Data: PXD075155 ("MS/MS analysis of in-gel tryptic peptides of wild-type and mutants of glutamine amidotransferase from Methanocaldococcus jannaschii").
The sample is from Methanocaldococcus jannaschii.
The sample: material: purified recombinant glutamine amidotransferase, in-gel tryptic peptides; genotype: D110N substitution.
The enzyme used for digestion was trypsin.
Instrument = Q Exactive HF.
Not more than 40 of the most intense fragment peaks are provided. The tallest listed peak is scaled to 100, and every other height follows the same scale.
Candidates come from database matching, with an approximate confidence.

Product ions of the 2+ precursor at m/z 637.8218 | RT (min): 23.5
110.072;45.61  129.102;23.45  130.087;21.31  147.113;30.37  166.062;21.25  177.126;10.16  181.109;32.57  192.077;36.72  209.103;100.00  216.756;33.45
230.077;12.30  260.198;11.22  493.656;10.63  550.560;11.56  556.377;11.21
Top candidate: AHTEYGNEILK [0.85]
Elemental formula: C56H87N15O19
Monoisotopic mass: 1273.6303 Da
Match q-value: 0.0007
Organism: Methanocaldococcus jannaschii
Measured neutral mass: 1273.629 Da
Peptide ends: one end was not made by the enzyme
Matched peaks: 110.072 = imm(H); 129.102 = y1-H2O; 130.087 = y1-NH3; 147.113 = y1; 181.109 = a2; 209.103 = b2; 260.198 = y2